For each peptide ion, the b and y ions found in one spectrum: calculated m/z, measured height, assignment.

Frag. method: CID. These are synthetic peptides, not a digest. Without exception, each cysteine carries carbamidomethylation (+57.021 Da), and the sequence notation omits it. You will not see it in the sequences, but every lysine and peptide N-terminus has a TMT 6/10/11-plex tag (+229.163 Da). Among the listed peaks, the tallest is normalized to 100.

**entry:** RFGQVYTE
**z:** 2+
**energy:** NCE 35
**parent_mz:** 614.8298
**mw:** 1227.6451
m/z  RelativeIntensity  Annotation
490.779  100  b6++
541.303  71  b7++
409.248  37  b5++
817.488  28  b5
533.340  25  b2
980.552  25  b6
249.108  20  y2
359.714  16  b4++
843.388  16  y7
590.361  13  b3
718.420  13  b4
386.271  6  b1
412.171  6  y3
511.240  5  y4
1081.599  2  b7
696.320  1  y6

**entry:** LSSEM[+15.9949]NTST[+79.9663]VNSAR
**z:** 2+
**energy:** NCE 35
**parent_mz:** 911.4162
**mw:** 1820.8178
m/z  RelativeIntensity  Annotation
546.299  100  y5
447.231  48  y4
646.361  29  b4
814.345  27  y7
430.286  20  b2
1008.487  16  b7
343.254  14  b1
1479.578  13  y13
793.396  12  b5
333.188  10  y3
1095.519  10  b8
1176.471  10  y10
1029.436  9  y9
517.318  8  b3
1392.546  8  y12
1489.644  7  b11
588.739  5  y10++
1375.601  5  b10
1647.714  4  b13
696.777  3  y12++
727.313  3  y6
653.261  2  y11++
740.293  2  y13++
1276.533  2  b9
1305.514  2  y11
458.200  1  y8++

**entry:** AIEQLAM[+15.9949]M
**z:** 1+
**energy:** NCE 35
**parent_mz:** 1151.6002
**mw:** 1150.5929
m/z  RelativeIntensity  Annotation
855.514  100  b6
784.477  61  b5
1002.549  49  b7
671.393  38  b4
543.334  22  b3
414.291  9  b2
609.273  2  y5
738.316  2  y6
851.400  2  y7

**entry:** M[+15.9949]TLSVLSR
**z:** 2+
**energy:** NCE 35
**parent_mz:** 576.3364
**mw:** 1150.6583
m/z  RelativeIntensity  Annotation
674.420  100  y6
775.467  100  y7
977.554  100  b7
175.119  50  y1
561.336  50  y5
777.438  50  b5
890.522  50  b6

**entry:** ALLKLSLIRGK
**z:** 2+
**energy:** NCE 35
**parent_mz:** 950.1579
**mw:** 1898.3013
m/z  RelativeIntensity  Annotation
884.633  100  b4
1015.683  90  y7
902.598  89  y6
1372.940  56  y8
997.717  50  b5
800.058  47  y10++
1310.918  41  b8
1486.025  40  y9
589.398  39  y3
414.291  37  b2
433.297  37  y2
743.516  34  y9++
815.566  32  y5
1197.833  32  b7
702.482  31  y4
734.013  29  b9++
1599.109  29  y10
527.375  27  b3
1084.749  27  b6
301.207  21  b1
1467.019  20  b9
686.974  17  y8++
762.524  14  b10++
376.276  12  y1
655.962  12  b8++
499.362  10  b5++
599.420  10  b7++
542.878  7  b6++
1524.040  6  b10

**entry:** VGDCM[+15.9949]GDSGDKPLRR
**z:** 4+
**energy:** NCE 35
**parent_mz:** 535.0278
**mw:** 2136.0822
m/z  RelativeIntensity  Annotation
386.570  100  y8+++
300.210  60  y5+++
501.287  26  b3
546.275  26  y12+++
661.318  17  b4
579.351  11  y8++
665.375  11  y10++
980.401  11  b7
449.811  9  y5++
654.997  9  b14+++
271.182  6  y4++
636.865  6  y9++
175.119  3  y1
444.304  3  y3
492.931  3  y11+++
1239.482  3  b10

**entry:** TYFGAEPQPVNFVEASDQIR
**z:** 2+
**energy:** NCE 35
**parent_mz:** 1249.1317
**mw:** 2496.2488
m/z  RelativeIntensity  Annotation
1599.812  100  y14
898.451  91  b6
1374.701  36  y12
1123.562  29  b8
769.408  24  b5
1178.580  16  y10
689.358  15  y6
1856.914  15  y17
641.350  14  b3
698.371  13  b4
416.262  11  y3
494.281  11  b2
1319.683  9  b10
1728.855  9  y15
818.400  8  y7
1064.537  8  y9
917.469  7  y8
1580.795  6  b12
1679.863  6  b13
1808.906  6  b14
900.450  5  y16++
995.504  5  b7
1433.726  5  b11
618.321  4  y5
800.410  4  y14++
1502.760  3  y13
1799.892  3  y16
1220.615  2  b9
1277.648  2  y11
1879.943  2  b15
1966.975  2  b16
531.289  1  y4
751.884  1  y13++

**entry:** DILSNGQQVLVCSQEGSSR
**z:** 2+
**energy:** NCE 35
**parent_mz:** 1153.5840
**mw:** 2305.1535
m/z  RelativeIntensity  Annotation
910.368  100  y8
1122.521  94  y10
1396.800  66  b11
1184.647  55  b9
1009.437  54  y9
571.365  50  b3
1534.728  49  y14
1297.731  48  b10
1735.803  48  y16
1085.579  41  b8
957.520  40  b7
458.281  38  b2
345.197  37  b1
658.397  36  b4
750.338  33  y7
1221.589  33  y11
772.440  29  b5
1648.771  26  y15
1349.648  23  y12
406.204  22  y4
1848.887  18  y17
829.462  17  b6
1961.971  14  y18
535.247  11  y5
924.947  11  y17++
1556.830  11  b12
1900.964  11  b15
663.306  9  y6
1477.706  9  y13
675.328  4  y12++
1771.921  4  b14
824.889  2  y15++
868.405  2  y16++
981.489  2  y18++
1643.862  2  b13
1957.985  2  b16
349.183  1  y3
561.764  1  y10++

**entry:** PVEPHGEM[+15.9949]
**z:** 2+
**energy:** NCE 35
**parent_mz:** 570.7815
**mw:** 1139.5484
m/z  RelativeIntensity  Annotation
555.334  100  b3
488.258  63  b7++
489.176  60  y4
789.446  46  b5
586.229  44  y5
395.226  17  b5++
352.117  15  y3
423.737  10  b6++
426.291  7  b2
846.467  7  b6
166.053  5  y1
652.387  5  b4
975.510  4  b7
295.096  2  y2
715.272  2  y6

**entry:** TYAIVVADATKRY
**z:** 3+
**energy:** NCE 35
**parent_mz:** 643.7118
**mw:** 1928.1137
m/z  RelativeIntensity  Annotation
434.266  100  y5++
1062.603  37  b8
678.402  31  b4
777.471  25  b5
799.959  21  y12++
565.318  12  b3
718.427  11  y11++
876.539  11  b6
626.367  8  y9++
682.909  8  y10++
867.525  8  y5
331.218  7  b1
576.832  7  y8++
796.488  7  y4
874.527  6  b12++
491.780  5  y6++
494.281  5  b2
527.298  4  y7++
982.552  4  y6
1053.589  4  y7
695.440  3  y3
947.576  3  b7
1133.640  3  b9
1251.726  3  y9
398.748  2  y4++
1152.657  2  y8
348.224  1  y3++

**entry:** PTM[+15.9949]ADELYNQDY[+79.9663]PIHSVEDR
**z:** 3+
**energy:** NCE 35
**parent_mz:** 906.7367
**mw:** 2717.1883
m/z  RelativeIntensity  Annotation
858.357  100  y13++
598.261  12  y9++
1310.541  12  y10
952.485  10  y8
605.289  8  y5
890.413  8  b6
1003.497  8  b7
742.348  7  y6
1272.546  7  b19++
1438.600  7  y11
1057.461  6  b15++
1166.560  6  b8
761.370  5  b5
776.825  4  y12++
855.432  4  y7
655.774  3  y10++
1195.514  3  y9
1196.494  3  y19++
1280.603  3  b9
1523.689  3  b11
290.146  2  y2
419.188  2  y3
476.746  2  y8++
518.257  2  y4
1215.032  2  b18++
371.678  1  y6++
575.306  1  b3
979.420  1  y15++
1036.933  1  y16++
1150.511  1  b17++
1408.662  1  b10
1766.718  1  b12

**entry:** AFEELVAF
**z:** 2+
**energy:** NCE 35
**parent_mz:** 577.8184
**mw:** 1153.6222
m/z  RelativeIntensity  Annotation
918.513  100  b6
237.123  49  y2
819.445  31  b5
989.551  18  b7
449.276  10  y4
336.192  8  y3
706.361  8  b4
166.086  5  y1
448.276  5  b2
707.361  3  y6